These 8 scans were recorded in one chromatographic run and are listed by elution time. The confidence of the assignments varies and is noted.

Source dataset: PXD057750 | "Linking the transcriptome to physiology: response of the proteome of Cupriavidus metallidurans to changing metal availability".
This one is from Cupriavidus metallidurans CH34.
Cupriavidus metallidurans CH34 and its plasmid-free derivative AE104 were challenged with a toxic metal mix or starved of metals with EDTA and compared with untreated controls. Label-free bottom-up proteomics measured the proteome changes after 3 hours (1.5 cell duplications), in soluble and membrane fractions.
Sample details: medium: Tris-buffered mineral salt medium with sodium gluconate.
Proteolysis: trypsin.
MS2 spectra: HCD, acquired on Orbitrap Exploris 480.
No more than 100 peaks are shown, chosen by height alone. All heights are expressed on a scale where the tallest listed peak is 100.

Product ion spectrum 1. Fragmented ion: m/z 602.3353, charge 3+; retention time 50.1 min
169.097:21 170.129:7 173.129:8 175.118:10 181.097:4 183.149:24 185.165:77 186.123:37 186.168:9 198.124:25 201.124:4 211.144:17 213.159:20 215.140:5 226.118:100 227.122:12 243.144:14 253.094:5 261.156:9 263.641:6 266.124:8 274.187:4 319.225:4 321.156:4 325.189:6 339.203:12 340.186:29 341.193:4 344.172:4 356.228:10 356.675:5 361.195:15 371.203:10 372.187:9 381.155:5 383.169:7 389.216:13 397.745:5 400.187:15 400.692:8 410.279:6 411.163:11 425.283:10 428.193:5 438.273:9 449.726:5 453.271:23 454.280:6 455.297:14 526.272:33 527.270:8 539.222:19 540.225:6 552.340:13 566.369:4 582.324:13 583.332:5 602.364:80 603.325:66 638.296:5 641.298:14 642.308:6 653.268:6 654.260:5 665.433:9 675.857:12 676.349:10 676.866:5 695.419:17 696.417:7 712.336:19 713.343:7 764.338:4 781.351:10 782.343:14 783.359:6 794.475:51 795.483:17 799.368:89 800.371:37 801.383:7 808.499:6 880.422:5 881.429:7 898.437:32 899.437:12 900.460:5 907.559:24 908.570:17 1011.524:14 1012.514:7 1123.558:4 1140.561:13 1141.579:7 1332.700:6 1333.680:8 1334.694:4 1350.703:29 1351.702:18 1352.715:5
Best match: VLGK[Carbamidomethyl]PIELVSADHQNK, probability 0.70; another sequence or form, probability 0.30
Peak labels:
183.149 PI-28 internal
185.165 a2
186.168 a2+i
211.144 PI internal
213.159 b2
243.144 y2-18
253.094 DH internal
261.156 y2
263.641 y4(2+)
266.124 HQ internal
321.156 y5(2+)
340.186 PIE internal
356.228 LGK[Carbamidomethyl] internal
356.675 y6(2+)
371.203 y3-18
372.187 y3-17
389.216 y3
397.745 b7(2+)
400.187 y7(2+)
400.692 y7(2+)+i
411.163 SADH internal
438.273 b4-17
449.726 y8(2+)
453.271 PIEL internal
454.280 b8(2+)
455.297 b4
526.272 y4
552.340 PIELV internal
641.298 y5
665.433 b6
675.857 y12(2+)
712.336 y6
713.343 y6+i
781.351 y7-18
782.343 y7-17
794.475 b7
795.483 b7+i
799.368 y7
800.371 y7+i
880.422 y8-18
898.437 y8
899.437 y8+i
907.559 b8
908.570 b8+i
1011.524 y9
1140.561 y10
1332.700 y12-18
1333.680 y12-17
1334.694 y12-17+i
1350.703 y12
1351.702 y12+i
1352.715 y12+2i

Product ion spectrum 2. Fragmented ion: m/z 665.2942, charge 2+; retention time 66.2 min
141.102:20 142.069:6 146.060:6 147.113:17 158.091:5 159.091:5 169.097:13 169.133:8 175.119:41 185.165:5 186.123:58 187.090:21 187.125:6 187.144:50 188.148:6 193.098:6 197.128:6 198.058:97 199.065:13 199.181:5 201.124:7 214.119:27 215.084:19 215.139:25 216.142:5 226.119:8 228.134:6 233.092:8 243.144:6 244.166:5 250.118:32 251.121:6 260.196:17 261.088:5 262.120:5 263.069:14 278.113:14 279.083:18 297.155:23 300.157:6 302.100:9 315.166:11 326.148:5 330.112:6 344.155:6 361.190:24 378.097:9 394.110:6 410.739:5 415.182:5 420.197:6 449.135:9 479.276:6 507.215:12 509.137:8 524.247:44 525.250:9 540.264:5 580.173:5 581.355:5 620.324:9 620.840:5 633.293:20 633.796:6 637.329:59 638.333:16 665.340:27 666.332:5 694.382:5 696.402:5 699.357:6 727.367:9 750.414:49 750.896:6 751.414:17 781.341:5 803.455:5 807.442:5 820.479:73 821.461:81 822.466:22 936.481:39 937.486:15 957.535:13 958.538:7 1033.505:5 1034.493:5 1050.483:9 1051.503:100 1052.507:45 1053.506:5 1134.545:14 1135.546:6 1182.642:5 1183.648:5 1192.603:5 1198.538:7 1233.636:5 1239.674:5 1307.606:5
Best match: MM[Oxidation]DDALLYGER, probability 0.75; M[Oxidation]MDDALLYGER, probability 0.20
Peak labels, assuming the first:
158.091 y1-17
175.119 y1
215.084 b2-64
279.083 b2
300.157 DAL internal
302.100 DDA internal
330.112 b3-64
344.155 y3-17
378.097 M[Oxidation]DD internal
394.110 b3
415.182 DDAL internal
449.135 M[Oxidation]DDA internal
507.215 y4-17
509.137 b4
524.247 y4
525.250 y4+i
580.173 b5
633.293 precursor-64(2+)
633.796 precursor-64(2+)+i
637.329 y5
638.333 y5+i
750.414 y6
751.414 y6+i
936.481 y8
937.486 y8+i
1051.503 y9
1052.507 y9+i
1053.506 y9+2i
1134.545 y10-64
1135.546 y10-64+i
1198.538 y10

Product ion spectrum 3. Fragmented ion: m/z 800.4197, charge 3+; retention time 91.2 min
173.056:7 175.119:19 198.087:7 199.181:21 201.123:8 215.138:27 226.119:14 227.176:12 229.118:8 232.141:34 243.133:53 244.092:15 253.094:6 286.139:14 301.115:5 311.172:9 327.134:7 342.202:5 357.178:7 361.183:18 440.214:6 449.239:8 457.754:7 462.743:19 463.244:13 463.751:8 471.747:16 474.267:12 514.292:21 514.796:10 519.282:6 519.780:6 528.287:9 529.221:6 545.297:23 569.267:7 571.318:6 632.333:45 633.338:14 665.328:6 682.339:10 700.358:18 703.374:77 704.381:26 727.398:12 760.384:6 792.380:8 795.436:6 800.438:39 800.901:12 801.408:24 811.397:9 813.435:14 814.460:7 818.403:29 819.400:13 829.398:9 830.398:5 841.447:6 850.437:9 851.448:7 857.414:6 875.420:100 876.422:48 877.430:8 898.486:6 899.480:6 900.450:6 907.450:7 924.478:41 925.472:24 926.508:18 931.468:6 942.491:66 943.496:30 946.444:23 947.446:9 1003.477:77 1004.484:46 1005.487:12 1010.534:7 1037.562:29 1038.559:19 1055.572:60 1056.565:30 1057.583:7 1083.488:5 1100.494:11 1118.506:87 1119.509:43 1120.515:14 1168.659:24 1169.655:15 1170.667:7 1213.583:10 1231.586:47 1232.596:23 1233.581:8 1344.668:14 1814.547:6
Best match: IEIGK[Carbamidomethyl]ENTIIIDGAGDASAIEGR, probability 0.70; another sequence or form, probability 0.30
Peak labels:
173.056 DG internal
175.119 y1
199.181 II-28 internal
201.123 ID-28 internal
215.138 a2
227.176 II internal
229.118 ID internal
232.141 y2
243.133 b2
244.092 EN internal
286.139 IDG internal
301.115 DGAG internal
342.202 IID internal
357.178 IDGA internal
361.183 y3
462.743 b8-18(2+)
463.244 b8-18(2+)+i
471.747 b8(2+)
474.267 y4
519.282 b9-18(2+)
519.780 b9-17(2+)
528.287 b9(2+)
545.297 y5
632.333 y6
633.338 y6+i
703.374 y7
704.381 y7+i
727.398 b6
818.403 y8
819.400 y8+i
841.447 b7
857.414 y9-18
875.420 y9
876.422 y9+i
877.430 y9+2i
924.478 b8-18
942.491 b8
943.496 b8+i
946.444 y10
947.446 y10+i
1003.477 y11
1004.484 y11+i
1005.487 y11+2i
1037.562 b9-18
1038.559 b9-18+i
1055.572 b9
1100.494 y12-18
1118.506 y12
1119.509 y12+i
1120.515 y12+2i
1168.659 b10
1169.655 b10+i
1170.667 b10+2i
1213.583 y13-18
1231.586 y13
1232.596 y13+i
1344.668 y14

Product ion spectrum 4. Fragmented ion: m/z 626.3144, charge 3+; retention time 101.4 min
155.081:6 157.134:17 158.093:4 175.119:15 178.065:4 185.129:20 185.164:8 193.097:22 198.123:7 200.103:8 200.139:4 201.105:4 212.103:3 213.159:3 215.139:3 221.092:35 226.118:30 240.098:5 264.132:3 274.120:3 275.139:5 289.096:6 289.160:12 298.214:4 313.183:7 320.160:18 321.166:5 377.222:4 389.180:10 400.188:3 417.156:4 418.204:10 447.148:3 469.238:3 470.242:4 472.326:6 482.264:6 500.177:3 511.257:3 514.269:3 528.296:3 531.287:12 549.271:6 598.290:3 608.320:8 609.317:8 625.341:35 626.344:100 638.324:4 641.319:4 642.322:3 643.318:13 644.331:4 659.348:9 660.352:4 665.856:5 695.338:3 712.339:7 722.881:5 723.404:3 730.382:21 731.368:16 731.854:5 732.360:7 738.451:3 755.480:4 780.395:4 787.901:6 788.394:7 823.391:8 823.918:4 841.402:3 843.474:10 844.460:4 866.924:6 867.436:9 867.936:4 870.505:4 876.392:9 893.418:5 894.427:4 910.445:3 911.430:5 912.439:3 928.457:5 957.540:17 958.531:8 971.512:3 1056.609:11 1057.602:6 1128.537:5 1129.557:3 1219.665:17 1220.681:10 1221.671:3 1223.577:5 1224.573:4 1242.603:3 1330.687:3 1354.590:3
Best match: IAIAGPMSGS[Dehydrated]VAQYGDMVK, probability 0.20; IAIAGPMS[Dehydrated]GSVAQYGDMVK, probability 0.20; another sequence or form, probability 0.60
Peak labels, assuming the first:
157.134 a2
185.129 b2
275.139 y5(2+)
298.214 b3
377.222 y3
549.271 y5
712.339 y6
780.395 b9-18
867.436 b10
893.418 y8-18
894.427 y8-18+i
911.430 y8
912.439 y8+i
1223.577 y12
1224.573 y12+i
1354.590 y13

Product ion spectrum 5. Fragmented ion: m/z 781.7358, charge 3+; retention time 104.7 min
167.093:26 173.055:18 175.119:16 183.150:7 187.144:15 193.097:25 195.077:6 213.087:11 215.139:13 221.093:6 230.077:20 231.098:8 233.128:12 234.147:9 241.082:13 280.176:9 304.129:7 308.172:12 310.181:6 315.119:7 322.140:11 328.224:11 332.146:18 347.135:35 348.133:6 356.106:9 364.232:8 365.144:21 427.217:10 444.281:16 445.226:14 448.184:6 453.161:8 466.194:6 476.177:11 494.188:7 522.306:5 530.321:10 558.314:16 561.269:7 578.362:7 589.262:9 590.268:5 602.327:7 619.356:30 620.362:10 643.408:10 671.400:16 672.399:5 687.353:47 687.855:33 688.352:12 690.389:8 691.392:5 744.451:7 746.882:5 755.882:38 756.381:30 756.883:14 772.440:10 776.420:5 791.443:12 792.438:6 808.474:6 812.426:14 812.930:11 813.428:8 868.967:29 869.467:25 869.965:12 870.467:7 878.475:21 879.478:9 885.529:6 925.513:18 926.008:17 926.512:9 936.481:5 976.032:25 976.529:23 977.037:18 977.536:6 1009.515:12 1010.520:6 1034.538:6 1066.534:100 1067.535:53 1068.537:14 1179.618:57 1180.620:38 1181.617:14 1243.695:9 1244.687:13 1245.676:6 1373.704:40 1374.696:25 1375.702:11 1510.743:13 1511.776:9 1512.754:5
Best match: GDGYTILIHH[Carbamidomethyl]IGMSTAPALYR, probability 0.90
Chemical formula: C105H163N29O30S | Share of listed intensity explained: 75%
Peak labels:
173.055 b2
175.119 y1
187.144 TI-28 internal
193.097 GY-28 internal
215.139 TI internal
221.093 GY internal
230.077 b3
280.176 H[Carbamidomethyl]I-28 internal
304.129 GYT-18 internal
308.172 H[Carbamidomethyl]I internal
310.181 y5(2+)
322.140 GYT internal
328.224 TIL internal
332.146 HH[Carbamidomethyl] internal
364.232 LIH internal
466.194 a5
476.177 b5-18
494.188 b5
522.306 y4
558.314 LIHH[Carbamidomethyl] internal
589.262 b6-18
590.268 b6-18+i
602.327 y5-17
619.356 y5
620.362 y5+i
687.353 y12(2+)
687.855 y12(2+)+i
688.352 y12(2+)+2i
690.389 y6
691.392 y6+i
746.882 y13-18(2+)
755.882 y13(2+)
756.381 y13(2+)+i
756.883 y13(2+)+2i
791.443 y7
812.426 y14(2+)
812.930 y14(2+)+i
813.428 y14(2+)+2i
868.967 y15(2+)
869.467 y15(2+)+i
869.965 y15(2+)+2i
870.467 y15(2+)+3i
878.475 y8
879.478 y8+i
925.513 y16(2+)
926.008 y16(2+)+i
926.512 y16(2+)+2i
976.032 y17(2+)
976.529 y17(2+)+i
977.037 y17(2+)+2i
977.536 y17(2+)+3i
1009.515 y9
1010.520 y9+i
1066.534 y10
1067.535 y10+i
1068.537 y10+2i
1179.618 y11
1180.620 y11+i
1181.617 y11+2i
1373.704 y12
1374.696 y12+i
1375.702 y12+2i

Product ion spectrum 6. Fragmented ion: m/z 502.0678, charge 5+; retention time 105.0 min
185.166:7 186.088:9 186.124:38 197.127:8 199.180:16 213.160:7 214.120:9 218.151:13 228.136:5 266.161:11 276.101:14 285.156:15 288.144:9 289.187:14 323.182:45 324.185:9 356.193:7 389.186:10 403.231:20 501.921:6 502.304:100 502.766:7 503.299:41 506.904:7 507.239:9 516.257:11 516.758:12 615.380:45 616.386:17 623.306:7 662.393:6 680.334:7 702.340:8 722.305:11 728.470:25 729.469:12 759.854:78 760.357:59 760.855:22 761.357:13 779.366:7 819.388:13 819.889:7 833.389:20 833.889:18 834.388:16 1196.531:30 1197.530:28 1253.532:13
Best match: HK[Carbamidomethyl]PEFTPHVDTGDFIIIVNAAK, probability 0.45; H[Carbamidomethyl]KPEFTPHVDTGDFIIIVNAAK, probability 0.15; HKPEFTPH[Carbamidomethyl]VDTGDFIIIVNAAK, probability 0.05; another sequence or form, probability 0.35
Peak labels, assuming the first:
185.166 IV-28 internal
186.088 NA internal
186.124 VN-28 internal
213.160 IV internal
214.120 VN internal
218.151 y2
285.156 VNA internal
289.187 y3
323.182 b2
324.185 b2+i
356.193 VNAA internal
403.231 y4
506.904 b13(3+)
507.239 b13(3+)+i
516.257 b8(2+)
516.758 b8(2+)+i
615.380 y6
616.386 y6+i
623.306 b10(2+)
702.340 b12(2+)
728.470 y7
729.469 y7+i
759.854 b13(2+)
760.357 b13(2+)+i
760.855 b13(2+)+2i
761.357 b13(2+)+3i
833.389 b14(2+)
833.889 b14(2+)+i
834.388 b14(2+)+2i

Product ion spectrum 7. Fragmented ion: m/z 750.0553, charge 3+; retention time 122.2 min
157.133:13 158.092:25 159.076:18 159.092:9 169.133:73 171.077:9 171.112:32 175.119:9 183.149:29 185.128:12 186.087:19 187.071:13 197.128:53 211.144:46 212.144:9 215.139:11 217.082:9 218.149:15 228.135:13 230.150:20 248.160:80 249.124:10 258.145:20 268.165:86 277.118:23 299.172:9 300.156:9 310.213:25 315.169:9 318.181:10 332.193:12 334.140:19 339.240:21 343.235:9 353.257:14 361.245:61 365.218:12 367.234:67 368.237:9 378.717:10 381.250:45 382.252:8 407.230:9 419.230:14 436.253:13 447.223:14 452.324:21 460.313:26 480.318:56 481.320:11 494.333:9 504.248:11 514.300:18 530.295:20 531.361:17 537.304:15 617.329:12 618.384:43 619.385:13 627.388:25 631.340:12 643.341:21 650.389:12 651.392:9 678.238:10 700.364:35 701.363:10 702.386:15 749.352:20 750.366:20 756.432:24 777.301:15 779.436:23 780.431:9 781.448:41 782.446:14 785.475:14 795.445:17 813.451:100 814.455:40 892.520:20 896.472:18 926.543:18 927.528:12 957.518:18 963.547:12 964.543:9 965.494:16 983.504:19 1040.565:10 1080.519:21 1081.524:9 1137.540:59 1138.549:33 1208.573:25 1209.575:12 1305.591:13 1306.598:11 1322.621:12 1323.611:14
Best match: IPVAVFEGINAGD[Dehydrated]SDYSAVITK, probability 0.75; IPVAVFEGINAGDS[Dehydrated]DYSAVITK, probability 0.15
Peak labels, assuming the first:
158.092 NA-28 internal
159.076 SA internal
169.133 PV-28 internal
171.112 VA internal
183.149 a2
186.087 NA internal
187.071 EG internal
197.128 PV internal
211.144 b2
215.139 IT internal
228.135 IN internal
230.150 y2-18
248.160 y2
249.124 FE-28 internal
258.145 SAV internal
268.165 PVA internal
277.118 FE internal
299.172 INA internal
300.156 EGI internal
310.213 b3
318.181 AVF internal
334.140 FEG internal
343.235 y3-18
353.257 a4
361.245 y3
367.234 PVAV internal
368.237 PVAV internal+i
381.250 b4
382.252 b4+i
447.223 AVFE internal
452.324 a5
460.313 y4
480.318 b5
481.320 b5+i
514.300 PVAVF internal
618.384 y6
619.385 y6+i
627.388 b6
643.341 PVAVFE internal
756.432 b7
781.448 y7
782.446 y7+i
795.445 b8-18
813.451 b8
814.455 b8+i
896.472 y8
926.543 b9
965.494 y9-18
983.504 y9
1080.519 y10
1081.524 y10+i
1137.540 y11
1138.549 y11+i
1208.573 y12
1209.575 y12+i
1305.591 y13-17
1306.598 y13-17+i
1322.621 y13

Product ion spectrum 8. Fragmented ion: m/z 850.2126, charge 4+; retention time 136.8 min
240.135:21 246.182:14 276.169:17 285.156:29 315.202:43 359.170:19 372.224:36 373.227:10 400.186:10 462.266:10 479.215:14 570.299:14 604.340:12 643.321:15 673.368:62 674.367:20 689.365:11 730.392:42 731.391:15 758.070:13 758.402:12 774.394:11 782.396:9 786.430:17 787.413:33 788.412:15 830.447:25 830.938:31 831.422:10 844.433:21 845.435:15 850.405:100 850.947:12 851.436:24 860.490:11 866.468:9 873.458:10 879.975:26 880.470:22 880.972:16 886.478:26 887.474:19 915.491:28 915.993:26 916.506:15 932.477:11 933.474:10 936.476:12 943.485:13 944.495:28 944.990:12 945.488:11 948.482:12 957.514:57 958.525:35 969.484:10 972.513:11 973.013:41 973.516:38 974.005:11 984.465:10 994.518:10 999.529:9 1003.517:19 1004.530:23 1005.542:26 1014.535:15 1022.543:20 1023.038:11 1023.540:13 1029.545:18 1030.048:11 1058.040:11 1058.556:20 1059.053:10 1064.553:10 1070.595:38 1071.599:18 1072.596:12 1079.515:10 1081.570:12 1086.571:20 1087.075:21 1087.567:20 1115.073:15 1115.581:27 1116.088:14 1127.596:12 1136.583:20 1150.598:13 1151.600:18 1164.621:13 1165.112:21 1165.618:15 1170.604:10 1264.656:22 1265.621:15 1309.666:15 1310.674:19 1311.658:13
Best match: LSYDPIKDFK[Carboxymethyl]PIANVANVANVIAVNPNFPAK, probability 0.60; LSYDPIK[Carboxymethyl]DFKPIANVANVANVIAVNPNFPAK, probability 0.05; another sequence or form, probability 0.35
Peak labels, assuming the first:
285.156 ANV internal
315.202 y3
359.170 PNF internal
462.266 y4
479.215 b4
673.368 y6
674.367 y6+i
787.413 y7
788.412 y7+i
830.938 b14(2+)
886.478 y8
887.474 y8+i
932.477 b8
933.474 b8+i
957.514 y9
958.525 y9+i
973.013 b17(2+)
973.516 b17(2+)+i
1022.543 b18(2+)
1023.038 b18(2+)+i
1023.540 b18(2+)+2i
1058.040 b19(2+)
1070.595 y10
1071.599 y10+i
1072.596 y10+2i
1115.073 b20(2+)
1115.581 b20(2+)+i
1116.088 b20(2+)+2i
1164.621 b21(2+)
1265.621 b10